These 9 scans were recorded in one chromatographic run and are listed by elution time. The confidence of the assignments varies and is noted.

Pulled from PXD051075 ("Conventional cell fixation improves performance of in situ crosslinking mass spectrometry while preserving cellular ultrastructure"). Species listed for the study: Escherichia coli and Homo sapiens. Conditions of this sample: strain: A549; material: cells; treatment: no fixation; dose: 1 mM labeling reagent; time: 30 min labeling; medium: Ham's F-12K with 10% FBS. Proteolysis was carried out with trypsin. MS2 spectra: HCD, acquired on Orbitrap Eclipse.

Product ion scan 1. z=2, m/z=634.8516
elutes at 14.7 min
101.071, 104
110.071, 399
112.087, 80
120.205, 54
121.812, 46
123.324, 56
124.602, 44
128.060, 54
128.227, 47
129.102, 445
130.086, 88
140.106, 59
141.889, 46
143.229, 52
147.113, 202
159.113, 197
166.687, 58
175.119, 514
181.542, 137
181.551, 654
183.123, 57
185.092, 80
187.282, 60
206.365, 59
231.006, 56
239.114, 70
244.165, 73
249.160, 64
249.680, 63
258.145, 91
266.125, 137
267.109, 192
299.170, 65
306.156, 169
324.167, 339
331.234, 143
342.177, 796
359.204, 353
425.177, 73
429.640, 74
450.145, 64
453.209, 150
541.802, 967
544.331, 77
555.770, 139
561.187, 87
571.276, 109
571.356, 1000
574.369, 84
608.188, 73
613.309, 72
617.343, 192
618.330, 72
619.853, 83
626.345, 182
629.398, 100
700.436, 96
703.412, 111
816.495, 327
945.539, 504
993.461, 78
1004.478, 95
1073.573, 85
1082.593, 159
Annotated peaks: y1 +R = 175.119, y4 +K(prop)SK = 574.369, y5 +E = 703.412, y6 +L = 816.495, y7 +E = 945.539, y8 +H = 1082.593, y8++ = 541.802, b3 +SVH = 324.167, b4 +E = 453.209, b3-H2O = 306.156, a2 = 159.113, p-NH3++ = 626.345, imm(H) = 110.071, imm(R-NH3) = 112.087
Interpretation: SVHELEK(prop)SKR (confidence 55%); alternatively SVHELEKSK(prop)R (confidence 35%)
The fragments leave the site open.
From protein: Myosin-9 (MYH9, P35579); Protein's organism: Homo sapiens

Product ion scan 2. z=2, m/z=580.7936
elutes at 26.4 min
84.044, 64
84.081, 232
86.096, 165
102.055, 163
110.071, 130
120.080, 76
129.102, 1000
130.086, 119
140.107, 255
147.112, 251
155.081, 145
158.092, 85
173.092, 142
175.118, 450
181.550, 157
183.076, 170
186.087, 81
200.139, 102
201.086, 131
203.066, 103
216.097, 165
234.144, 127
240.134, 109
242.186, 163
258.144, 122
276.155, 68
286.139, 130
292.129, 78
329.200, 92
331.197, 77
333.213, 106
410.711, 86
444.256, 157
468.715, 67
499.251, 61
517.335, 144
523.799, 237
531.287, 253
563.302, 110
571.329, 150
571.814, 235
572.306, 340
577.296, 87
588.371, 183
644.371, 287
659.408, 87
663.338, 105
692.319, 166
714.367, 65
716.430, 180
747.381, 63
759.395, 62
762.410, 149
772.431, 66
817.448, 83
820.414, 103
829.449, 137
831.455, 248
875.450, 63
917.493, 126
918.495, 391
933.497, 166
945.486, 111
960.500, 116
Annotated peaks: y1 +K = 147.112, y2 +S = 234.144, y3 +V = 333.213, y4 +K(prop) = 517.335, y5 +A = 588.371, y6 +A = 659.408, y7 +G = 716.430, y8 +D = 831.455, y9 +E = 960.500, b2 +EA = 201.086, y1-H2O = 129.102, y1-NH3 = 130.086, b2-H2O = 183.076, a1 = 102.055, a2 = 173.092, imm(E-H2O) = 84.044, imm(K-NH3) = 84.081
Interpretation: EAEDGAAK(prop)VSK (confidence 90%)
Intensity explained: 34%; From protein: Structural maintenance of chromosomes protein 2 (SMC2, O95347); Protein's organism: Homo sapiens

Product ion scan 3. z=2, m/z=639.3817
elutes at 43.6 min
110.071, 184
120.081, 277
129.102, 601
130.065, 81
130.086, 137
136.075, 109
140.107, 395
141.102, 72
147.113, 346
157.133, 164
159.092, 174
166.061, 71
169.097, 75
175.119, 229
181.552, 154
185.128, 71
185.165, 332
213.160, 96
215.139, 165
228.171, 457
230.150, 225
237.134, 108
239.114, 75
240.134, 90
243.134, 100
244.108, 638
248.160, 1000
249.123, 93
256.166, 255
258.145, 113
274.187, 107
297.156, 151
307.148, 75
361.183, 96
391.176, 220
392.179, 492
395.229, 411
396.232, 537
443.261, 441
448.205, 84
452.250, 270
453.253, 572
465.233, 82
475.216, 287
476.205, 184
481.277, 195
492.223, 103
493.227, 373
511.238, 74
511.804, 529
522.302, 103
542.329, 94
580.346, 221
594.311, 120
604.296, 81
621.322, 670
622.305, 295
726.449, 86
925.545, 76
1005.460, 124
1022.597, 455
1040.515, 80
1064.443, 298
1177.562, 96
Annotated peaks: y1 +K = 147.113, y4 +PAQ = 443.261, y5 +V = 542.329, y6 +K(prop) = 726.449, y8 +AQ = 925.545, y9 +P = 1022.597, y9++ = 511.804, b2 +K(prop)A = 256.166, y1-H2O = 129.102, y1-NH3 = 130.086, y2-NH3 = 258.145, a1 = 157.133, a2 = 228.171, internal APA = 240.134, internal PAQ = 297.156, internal PAQK(prop) = 481.277, internal PAQK(prop)V = 580.346
Interpretation: K(prop)APAQK(prop)VPAQK (confidence 90%)
Intensity explained: 29%; From protein: Large ribosomal subunit protein eL14 (RPL14, P50914); Protein's organism: Homo sapiens

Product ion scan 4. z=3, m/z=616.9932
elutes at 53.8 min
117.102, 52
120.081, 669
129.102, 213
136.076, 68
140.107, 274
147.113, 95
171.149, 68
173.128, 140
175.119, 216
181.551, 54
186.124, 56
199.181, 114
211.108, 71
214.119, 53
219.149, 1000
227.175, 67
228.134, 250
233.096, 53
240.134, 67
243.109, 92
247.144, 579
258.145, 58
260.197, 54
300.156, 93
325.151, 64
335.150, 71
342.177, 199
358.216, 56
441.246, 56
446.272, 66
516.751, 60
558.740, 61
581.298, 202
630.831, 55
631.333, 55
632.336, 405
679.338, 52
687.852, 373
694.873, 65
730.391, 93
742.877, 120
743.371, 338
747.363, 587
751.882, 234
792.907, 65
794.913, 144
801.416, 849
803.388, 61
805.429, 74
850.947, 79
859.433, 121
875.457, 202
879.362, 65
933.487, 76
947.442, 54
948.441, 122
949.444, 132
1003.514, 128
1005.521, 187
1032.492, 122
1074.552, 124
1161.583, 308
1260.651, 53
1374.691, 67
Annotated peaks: y1 +R = 175.119, y3 +K(prop)S = 446.272, y5 +GE = 632.336, y6 +D = 747.363, y7 +K = 875.457, y8 +Q = 1003.514, y9 +A = 1074.552, y10 +S = 1161.583, y10++ = 581.298, y11 +V = 1260.651, y11++ = 630.831, y12 +N = 1374.691, y12++ = 687.852, y13++ +Q = 751.882, y14++ +V = 801.416, y15++ +V = 850.947, b2 +FV = 247.144, y12-NH3++ = 679.338, y13-H2O++ = 742.877, y13-NH3++ = 743.371, y14-NH3++ = 792.907, a2 = 219.149, internal NV-CO = 186.124, internal NV = 214.119, internal VQ = 228.134, internal VSA-H2O = 240.134, internal QN = 243.109, internal VSA = 258.145, internal VQN = 342.177, internal VVQN = 441.246, imm(F) = 120.081, y11++ 13C = 631.333
Interpretation: FVVQNVSAQKDGEK(prop)SR isolated at M+1 (confidence 90%)
Intensity explained: 72%; From protein: Heat shock protein 105 kDa (HSPH1, Q92598); Protein's organism: Homo sapiens

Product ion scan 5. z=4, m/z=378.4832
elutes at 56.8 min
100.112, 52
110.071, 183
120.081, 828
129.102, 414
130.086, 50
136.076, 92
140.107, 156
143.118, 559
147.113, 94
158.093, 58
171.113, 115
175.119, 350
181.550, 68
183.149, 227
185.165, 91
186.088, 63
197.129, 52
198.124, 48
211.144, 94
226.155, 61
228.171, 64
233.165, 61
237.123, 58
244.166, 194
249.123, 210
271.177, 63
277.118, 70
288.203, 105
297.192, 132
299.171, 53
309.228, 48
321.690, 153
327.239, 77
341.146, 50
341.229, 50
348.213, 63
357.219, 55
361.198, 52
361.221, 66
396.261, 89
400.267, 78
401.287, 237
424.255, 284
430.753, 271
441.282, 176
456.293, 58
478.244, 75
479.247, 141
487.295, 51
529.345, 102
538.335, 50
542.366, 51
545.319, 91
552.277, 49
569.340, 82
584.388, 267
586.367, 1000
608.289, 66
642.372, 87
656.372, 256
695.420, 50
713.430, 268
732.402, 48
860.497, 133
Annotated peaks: y1 +K = 147.113, y2 +P = 244.166, y3 +R = 400.267, y4 +K(prop) = 584.388, y5 +E = 713.430, y5++ = 357.219, y6 +F = 860.497, y6++ = 430.753, y7++ +L = 487.295, y10++ +VNP = 642.372, y10++++ = 321.690, b2 +KV = 228.171, b3 +V = 327.239, b4 +N = 441.282, b5 +P = 538.335, y1-H2O = 129.102, y1-NH3 = 130.086, y2-H2O = 226.155, y5-H2O = 695.420, y5-H2O++ = 348.213, b2-NH3 = 211.144, b3-H2O = 309.228, b4-NH3 = 424.255, imm(F) = 120.081
Interpretation: KVVNPLFEK(prop)RPK (confidence 90%)
Intensity explained: 42%; From protein: Large ribosomal subunit protein eL8 (RPL7A, P62424); Protein's organism: Homo sapiens

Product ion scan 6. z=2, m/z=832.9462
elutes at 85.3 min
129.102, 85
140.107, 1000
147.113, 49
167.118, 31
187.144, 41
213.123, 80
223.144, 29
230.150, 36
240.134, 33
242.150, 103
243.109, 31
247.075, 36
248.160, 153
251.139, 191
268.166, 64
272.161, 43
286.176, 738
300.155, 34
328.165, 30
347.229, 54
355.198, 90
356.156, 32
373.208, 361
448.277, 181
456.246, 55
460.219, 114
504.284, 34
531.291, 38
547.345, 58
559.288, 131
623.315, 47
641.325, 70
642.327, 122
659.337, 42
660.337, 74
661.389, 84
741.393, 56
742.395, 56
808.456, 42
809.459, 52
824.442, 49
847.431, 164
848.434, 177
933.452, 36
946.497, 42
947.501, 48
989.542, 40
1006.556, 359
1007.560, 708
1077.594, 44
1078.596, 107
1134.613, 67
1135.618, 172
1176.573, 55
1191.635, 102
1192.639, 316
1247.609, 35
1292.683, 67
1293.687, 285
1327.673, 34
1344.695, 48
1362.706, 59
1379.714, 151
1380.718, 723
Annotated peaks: y1 +K = 147.113, y2 +T = 248.160, y3 +V = 347.229, y4 +T = 448.277, y5 +V = 547.345, y6 +N = 661.389, y7 +F = 808.456, y9 +PT = 1006.556, y10 +A = 1077.594, y11 +G = 1134.613, y12 +G = 1191.635, y13 +T = 1292.683, y14 +S = 1379.714, b2 +TK(prop) = 286.176, b3 +S = 373.208, b7 = 659.337, y1-H2O = 129.102, y2-H2O = 230.150, b2-H2O = 268.166, b3-H2O = 355.198, b4-H2O = 456.246, b7-H2O = 641.325, internal PTFN = 460.219, internal PTFNV = 559.288, internal PTFNVT = 660.337
Interpretation: TK(prop)STGGAPTFNVTVTK (confidence 90%)
Intensity explained: 39%; From protein: Profilin-1 (PFN1, P07737); Protein's organism: Homo sapiens

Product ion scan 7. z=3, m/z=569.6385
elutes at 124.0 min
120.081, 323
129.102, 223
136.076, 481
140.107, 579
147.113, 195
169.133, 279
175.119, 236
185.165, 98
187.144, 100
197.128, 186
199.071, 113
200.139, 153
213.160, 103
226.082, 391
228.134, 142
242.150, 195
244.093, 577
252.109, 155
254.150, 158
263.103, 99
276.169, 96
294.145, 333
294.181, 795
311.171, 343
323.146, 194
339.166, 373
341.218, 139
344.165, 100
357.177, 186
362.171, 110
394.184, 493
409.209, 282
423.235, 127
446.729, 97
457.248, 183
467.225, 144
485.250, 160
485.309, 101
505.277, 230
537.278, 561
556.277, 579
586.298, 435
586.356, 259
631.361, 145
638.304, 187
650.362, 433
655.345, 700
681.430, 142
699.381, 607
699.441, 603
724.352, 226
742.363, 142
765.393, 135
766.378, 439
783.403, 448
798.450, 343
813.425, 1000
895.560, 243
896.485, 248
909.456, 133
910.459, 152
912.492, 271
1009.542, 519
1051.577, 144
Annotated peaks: y1 +R = 175.119, y3 +FY = 485.250, y4 +T = 586.298, y5 +L = 699.381, y6 +V = 798.450, b2 +NH = 252.109, b3 +A = 323.146, b4 +A = 394.184, b6 +PF = 638.304, b8 +SK(prop) = 909.456, imm(F) = 120.081, imm(Y) = 136.076, b8 13C = 910.459
Interpretation: NHAAPFSK(prop)VLTFYR (confidence 90%)
Intensity explained: 21%; From protein: Heat shock 70 kDa protein 4 (HSPA4, P34932); Protein's organism: Homo sapiens

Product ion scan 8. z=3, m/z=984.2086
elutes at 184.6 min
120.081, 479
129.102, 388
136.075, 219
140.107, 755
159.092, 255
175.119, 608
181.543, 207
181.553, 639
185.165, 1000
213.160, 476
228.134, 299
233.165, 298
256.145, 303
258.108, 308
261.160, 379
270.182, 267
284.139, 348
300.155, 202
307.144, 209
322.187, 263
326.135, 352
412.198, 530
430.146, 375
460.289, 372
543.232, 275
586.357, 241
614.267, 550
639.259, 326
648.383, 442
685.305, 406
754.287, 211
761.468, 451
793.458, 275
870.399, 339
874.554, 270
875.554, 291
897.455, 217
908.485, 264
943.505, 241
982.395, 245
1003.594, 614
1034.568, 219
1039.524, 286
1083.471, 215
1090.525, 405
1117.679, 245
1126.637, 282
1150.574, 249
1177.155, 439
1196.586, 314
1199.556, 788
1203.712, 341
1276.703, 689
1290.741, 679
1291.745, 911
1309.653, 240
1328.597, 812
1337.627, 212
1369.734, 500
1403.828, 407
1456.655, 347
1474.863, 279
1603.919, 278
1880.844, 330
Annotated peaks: y1 +R = 175.119, y2 +F = 322.187, y5 +NVL = 648.383, y6 +L = 761.468, y7 +L = 874.554, y8 +E = 1003.594, y10 +SL = 1203.712, y11 +S = 1290.741, y12 +L = 1403.828, y13 +A = 1474.863, y19++ = 1126.637, y20++ +T = 1177.155, y22++ +AQ = 1276.703, y24++ +GE = 1369.734, b2 +VL = 213.160, b3 +G = 270.182, y14-NH3++ = 793.458, a2 = 185.165, internal GEA = 258.108, internal LGE = 300.155, imm(F) = 120.081, y7 13C = 875.554, y11 13C = 1291.745
Interpretation: VLGEAQTK(cam)AQHQQALSSLELLNVLFR (confidence 55%); alternatively VLGEAQTKAQH(cam)QQALSSLELLNVLFR (confidence 15%); alternatively something else (confidence 30%)
The fragments leave the site open.

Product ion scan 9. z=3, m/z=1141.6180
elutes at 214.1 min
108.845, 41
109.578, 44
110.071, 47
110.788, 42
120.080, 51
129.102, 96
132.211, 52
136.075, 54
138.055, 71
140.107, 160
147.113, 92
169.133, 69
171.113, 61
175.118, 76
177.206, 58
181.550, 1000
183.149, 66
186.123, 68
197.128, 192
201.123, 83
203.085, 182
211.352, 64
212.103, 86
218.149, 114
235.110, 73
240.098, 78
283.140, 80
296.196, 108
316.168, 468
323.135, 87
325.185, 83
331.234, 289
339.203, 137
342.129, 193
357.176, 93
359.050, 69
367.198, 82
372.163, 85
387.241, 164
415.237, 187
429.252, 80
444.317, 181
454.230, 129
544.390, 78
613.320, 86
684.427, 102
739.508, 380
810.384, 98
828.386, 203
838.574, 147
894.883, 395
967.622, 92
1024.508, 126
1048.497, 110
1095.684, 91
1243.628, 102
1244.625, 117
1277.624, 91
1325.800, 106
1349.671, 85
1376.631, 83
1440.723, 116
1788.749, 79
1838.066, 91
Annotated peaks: y1 +K = 147.113, y2 +A = 218.149, y2++ = 109.578, y3 +L = 331.234, y4 +I = 444.317, y7 +PVV = 739.508, y8 +V = 838.574, y9 +E = 967.622, y10 +Q = 1095.684, b2 +MA = 203.085, b3 +L = 316.168, b4 +V = 415.237, y1-H2O = 129.102, y2-NH3 = 201.123, a4 = 387.241, internal VPV = 296.196, internal PGK(prop) = 339.203, internal GK(prop)D = 357.176, internal PGK(prop)D = 454.230
Interpretation: MALVPGK(prop)DC(cam)LTPVMAVNMLTQQEVPVVILAK isolated at M+1 (confidence 40%); alternatively something else (confidence 60%)